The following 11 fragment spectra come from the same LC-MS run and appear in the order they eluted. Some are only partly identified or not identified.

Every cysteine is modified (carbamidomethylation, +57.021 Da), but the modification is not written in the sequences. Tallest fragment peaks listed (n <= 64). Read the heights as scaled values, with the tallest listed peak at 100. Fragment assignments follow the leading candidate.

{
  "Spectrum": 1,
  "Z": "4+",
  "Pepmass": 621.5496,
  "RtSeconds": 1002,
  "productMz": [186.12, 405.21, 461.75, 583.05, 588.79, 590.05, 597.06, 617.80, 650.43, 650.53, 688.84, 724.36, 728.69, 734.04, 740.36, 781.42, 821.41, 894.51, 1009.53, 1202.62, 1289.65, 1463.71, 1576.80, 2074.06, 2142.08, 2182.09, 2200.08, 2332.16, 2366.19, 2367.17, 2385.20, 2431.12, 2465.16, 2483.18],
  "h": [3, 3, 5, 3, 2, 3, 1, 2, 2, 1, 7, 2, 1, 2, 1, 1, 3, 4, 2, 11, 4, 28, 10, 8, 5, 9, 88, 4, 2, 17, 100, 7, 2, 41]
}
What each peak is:
mz,ion
186.12,b2
405.21,b8-H3PO4^2+
461.75,b9-H3PO4^2+
597.06,precursor-H3PO4^4+
688.84,y12^2+
724.36,y6
821.41,y7
1009.53,b10-H3PO4
1202.62,y10
1289.65,y11
1463.71,y13
1576.80,y14
2074.06,y18
2200.08,y20-H3PO4
2483.18,precursor
Call: GKGS[Phospho]FRGHLSSSPQRPHHSSTR (high, 90%)
Molecular formula: C100H160N39O34P | Precursor error: -1.4 ppm | Intensity explained: 56% | Protein match: Myelin basic protein (mbpa, A0A6P6RKG4)

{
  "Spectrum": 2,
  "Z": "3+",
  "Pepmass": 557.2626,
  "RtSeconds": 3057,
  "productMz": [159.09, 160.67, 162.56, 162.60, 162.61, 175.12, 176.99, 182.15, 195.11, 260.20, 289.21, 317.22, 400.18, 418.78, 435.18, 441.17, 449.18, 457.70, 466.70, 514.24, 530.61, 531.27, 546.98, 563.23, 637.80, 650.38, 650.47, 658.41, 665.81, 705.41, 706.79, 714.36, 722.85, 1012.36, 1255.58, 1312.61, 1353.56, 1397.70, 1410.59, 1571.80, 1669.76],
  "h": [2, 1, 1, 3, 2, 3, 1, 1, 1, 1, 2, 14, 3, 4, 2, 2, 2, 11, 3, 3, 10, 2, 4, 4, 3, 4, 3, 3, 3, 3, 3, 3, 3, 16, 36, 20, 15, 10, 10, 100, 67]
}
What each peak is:
mz,ion
260.20,y2
317.22,y3
400.18,b6-H3PO4^2+
449.18,b6^2+
457.70,b7-H3PO4^2+
514.24,b8-H3PO4^2+
563.23,b8^2+
658.41,y6
1012.36,b7
1255.58,b10-H3PO4
1312.61,b11-H3PO4
1353.56,b10
1410.59,b11
Call: RCRS[Phospho]QEDLLDGLK (high, 90%)
Molecular formula: C64H113N22O26PS | Precursor error: +0.3 ppm | Intensity explained: 36%

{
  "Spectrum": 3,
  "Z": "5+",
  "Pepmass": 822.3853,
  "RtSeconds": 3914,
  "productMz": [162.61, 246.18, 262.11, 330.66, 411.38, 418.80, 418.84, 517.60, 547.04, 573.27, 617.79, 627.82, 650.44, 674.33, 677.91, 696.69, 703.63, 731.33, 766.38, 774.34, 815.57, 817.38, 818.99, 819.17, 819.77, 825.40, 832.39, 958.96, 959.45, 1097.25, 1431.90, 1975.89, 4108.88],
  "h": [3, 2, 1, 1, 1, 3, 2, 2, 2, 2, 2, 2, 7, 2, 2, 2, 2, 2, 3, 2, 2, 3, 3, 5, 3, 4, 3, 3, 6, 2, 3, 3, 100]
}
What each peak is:
mz,ion
246.18,y2
330.66,b5^2+
573.27,b10^2+
617.79,y11^2+
674.33,y12^2+
731.33,b19^3+
766.38,y14^2+
774.34,b20^3+
818.99,precursor-NH3^5+
825.40,y7
832.39,y23^3+
958.96,y18^2+
1975.89,b17
Call: HQEHKGEIDAHEDSFKSTDEAGQALLNTGHYASEEVK (high, 90%)
Molecular formula: C174H263N51O65 | Precursor error: +1.4 ppm | Intensity explained: 18%

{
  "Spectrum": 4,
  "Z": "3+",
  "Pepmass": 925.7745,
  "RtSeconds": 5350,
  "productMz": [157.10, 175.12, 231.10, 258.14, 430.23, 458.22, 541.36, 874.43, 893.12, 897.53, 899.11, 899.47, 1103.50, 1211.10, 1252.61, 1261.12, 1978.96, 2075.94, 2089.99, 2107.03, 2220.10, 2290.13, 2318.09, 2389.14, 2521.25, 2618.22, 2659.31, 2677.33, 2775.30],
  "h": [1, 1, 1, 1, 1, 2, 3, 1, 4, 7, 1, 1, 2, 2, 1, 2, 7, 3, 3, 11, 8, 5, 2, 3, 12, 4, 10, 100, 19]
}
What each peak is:
mz,ion
157.10,b2
175.12,y1
258.14,b3
430.23,a5
458.22,b5
541.36,y4
893.12,precursor-H3PO4^3+
897.53,y7
1261.12,y21-H3PO4^2+
1978.96,y16-H3PO4
2107.03,y17-H3PO4
2220.10,y18-H3PO4
2318.09,y18
2389.14,y19
2521.25,y21-H3PO4
2775.30,precursor
Call: GVTEAIQSFSYRS[Phospho]QEDLNEPIRR (very low, 30%) or GVTEAIQSFS[Phospho]YRSQEDLNEPIRR (very low, 30%) or GVTEAIQS[Phospho]FSYRSQEDLNEPIRR (very low, 30%)

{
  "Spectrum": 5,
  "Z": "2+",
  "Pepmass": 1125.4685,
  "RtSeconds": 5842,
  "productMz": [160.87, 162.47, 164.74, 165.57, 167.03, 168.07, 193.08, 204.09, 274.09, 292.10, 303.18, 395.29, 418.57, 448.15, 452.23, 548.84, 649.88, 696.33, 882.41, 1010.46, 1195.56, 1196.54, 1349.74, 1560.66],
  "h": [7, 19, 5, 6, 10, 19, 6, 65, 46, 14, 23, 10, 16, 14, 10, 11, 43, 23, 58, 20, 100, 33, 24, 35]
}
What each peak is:
mz,ion
303.18,y2
448.15,b4
696.33,y5
882.41,y6
1010.46,y7
1195.56,y9
1560.66,y12
Call: SMNDLEDSYGQQWTYEQR (high, 90%)
Molecular formula: C95H136N26O36S | Precursor error: -4.7 ppm | Intensity explained: 44% | Protein match: Sodium/potassium-transporting ATPase subunit alpha (LOC113060017, A0A6P6LIZ5)

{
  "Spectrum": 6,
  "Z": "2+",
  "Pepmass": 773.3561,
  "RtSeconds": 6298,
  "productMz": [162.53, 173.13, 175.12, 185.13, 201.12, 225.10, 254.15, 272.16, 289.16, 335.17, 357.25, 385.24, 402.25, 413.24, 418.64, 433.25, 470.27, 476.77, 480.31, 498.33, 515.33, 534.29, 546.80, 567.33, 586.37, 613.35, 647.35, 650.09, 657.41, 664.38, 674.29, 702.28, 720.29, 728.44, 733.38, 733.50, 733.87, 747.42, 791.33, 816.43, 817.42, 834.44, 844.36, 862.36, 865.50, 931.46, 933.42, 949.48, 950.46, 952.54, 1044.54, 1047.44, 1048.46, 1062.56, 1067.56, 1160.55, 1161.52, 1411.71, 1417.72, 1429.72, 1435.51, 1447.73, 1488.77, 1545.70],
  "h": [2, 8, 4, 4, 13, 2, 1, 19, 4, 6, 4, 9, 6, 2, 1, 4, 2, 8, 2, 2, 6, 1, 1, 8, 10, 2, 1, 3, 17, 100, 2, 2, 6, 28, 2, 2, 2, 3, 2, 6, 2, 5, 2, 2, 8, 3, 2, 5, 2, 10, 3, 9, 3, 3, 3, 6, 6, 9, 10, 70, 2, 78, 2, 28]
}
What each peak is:
mz,ion
175.12,y1
289.16,y2
402.25,y3
433.25,y8^2+
476.77,y9^2+
515.33,y4
534.29,y10^2+
586.37,y5
657.41,y6
720.29,b7-H3PO4
728.44,y7
791.33,b8-H3PO4
865.50,y8
952.54,y9
1067.56,y10
1545.70,precursor
Call: [Gln->pyro-Glu]-QS[Phospho]SLDSHAAALLNR (low, 50%) or [Gln->pyro-Glu]-QSS[Phospho]LDSHAAALLNR (low, 45%)
Protein match: Phosphoinositide phospholipase C (LOC113107833, A0A6P6Q2B5)

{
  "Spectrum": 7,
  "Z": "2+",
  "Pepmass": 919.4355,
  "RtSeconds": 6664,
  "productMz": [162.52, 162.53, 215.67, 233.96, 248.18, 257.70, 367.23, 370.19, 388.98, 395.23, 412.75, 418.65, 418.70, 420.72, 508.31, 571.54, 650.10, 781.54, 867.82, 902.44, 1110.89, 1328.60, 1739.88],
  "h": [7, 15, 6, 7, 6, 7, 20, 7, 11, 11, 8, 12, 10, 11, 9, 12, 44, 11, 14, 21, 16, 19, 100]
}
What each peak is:
mz,ion
367.23,a4
395.23,b4
508.31,b5
902.44,y8
Call: [Gln->pyro-Glu]-QLGLIFNS[Phospho]PHESPAHK (low, 55%)

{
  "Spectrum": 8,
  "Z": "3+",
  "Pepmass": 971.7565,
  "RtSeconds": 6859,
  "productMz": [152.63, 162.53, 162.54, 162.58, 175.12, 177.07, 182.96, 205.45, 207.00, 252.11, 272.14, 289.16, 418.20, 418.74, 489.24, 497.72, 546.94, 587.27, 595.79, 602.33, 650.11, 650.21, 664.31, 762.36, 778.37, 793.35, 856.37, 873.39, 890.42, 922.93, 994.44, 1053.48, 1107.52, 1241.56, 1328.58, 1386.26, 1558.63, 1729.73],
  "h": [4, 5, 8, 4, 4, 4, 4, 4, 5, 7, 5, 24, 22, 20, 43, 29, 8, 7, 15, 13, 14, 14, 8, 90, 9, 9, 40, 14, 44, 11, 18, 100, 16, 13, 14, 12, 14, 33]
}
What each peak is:
mz,ion
175.12,y1
252.11,b2
272.14,y2-NH3
289.16,y2
418.20,y3
489.24,y4
497.72,b8^2+
595.79,b10-H2O^2+
602.33,y5
762.36,y6
778.37,b6
793.35,b13^2+
856.37,b15-H2O^2+
873.39,y7-NH3
890.42,y7
994.44,b8
1053.48,y8
1107.52,b9
1328.58,y11
1558.63,y13
1729.73,b15
Call: NHELHFTDLTFDDSGMYQCIAENR (very high, 99%)
Molecular formula: C124H181N35O43S2 | Precursor error: -0.6 ppm | Intensity explained: 80% | Protein match: Contactin-1a-like (LOC113067142, A0A6P6MF91)

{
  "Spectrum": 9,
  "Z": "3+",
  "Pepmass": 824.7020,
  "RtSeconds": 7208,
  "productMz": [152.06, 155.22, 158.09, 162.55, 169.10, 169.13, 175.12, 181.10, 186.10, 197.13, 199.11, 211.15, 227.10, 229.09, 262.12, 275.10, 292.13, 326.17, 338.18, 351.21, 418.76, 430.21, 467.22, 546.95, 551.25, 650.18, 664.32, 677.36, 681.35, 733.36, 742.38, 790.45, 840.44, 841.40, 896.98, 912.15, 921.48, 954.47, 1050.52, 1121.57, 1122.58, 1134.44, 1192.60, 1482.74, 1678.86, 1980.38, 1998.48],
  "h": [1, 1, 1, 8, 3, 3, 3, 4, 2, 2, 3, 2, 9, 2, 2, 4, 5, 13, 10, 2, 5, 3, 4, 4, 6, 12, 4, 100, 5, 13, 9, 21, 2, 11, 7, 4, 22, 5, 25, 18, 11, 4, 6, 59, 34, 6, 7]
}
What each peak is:
mz,ion
158.09,y1-NH3
175.12,y1
275.10,b2-NH3
292.13,b2
338.18,y2
467.22,y3
677.36,y5
790.45,y6
921.48,y7
1050.52,y8
1121.57,y9
1192.60,y10
Call: YQTGS[Phospho]PSHDNLAAEMLPIEYR (moderate, 75%) or YQTGSPS[Phospho]HDNLAAEMLPIEYR (very low, 15%) or YQT[Phospho]GSPSHDNLAAEMLPIEYR (very low, 5%)
Protein match: Protein Hook homolog 1 isoform X1 (LOC113120972, A0A6P6RPI1)

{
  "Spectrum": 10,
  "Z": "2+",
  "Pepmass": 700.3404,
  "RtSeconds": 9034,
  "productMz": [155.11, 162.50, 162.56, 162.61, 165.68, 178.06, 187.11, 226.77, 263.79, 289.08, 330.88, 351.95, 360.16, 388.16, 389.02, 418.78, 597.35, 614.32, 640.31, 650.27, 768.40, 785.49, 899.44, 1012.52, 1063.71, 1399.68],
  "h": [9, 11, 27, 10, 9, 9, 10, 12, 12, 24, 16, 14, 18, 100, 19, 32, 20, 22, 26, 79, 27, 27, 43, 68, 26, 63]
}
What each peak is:
mz,ion
289.08,b2
360.16,a3
388.16,b3
640.31,y6
768.40,y7
899.44,y8
1012.52,y9
Call: [Acetyl]-MDVLMKGFSMAK (high, 90%)
Molecular formula: C61H102N14O17S3 | Precursor error: -3.4 ppm | Intensity explained: 42%

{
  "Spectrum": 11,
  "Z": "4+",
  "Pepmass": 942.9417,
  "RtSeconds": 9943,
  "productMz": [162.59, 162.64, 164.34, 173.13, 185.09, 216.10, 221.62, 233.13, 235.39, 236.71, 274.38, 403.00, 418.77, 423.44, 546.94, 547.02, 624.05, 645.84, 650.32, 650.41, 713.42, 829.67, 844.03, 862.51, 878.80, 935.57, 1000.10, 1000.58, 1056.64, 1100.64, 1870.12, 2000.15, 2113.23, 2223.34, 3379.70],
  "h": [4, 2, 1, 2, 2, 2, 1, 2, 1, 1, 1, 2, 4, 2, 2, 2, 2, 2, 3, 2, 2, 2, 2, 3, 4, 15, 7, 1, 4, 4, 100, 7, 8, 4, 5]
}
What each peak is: nothing assigned
Call: unknown

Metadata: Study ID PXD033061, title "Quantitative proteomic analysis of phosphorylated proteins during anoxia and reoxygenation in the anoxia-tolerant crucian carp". Sample: Carassius carassius. Enzymatic digestion was performed using trypsin. Spectrometer: Q Exactive.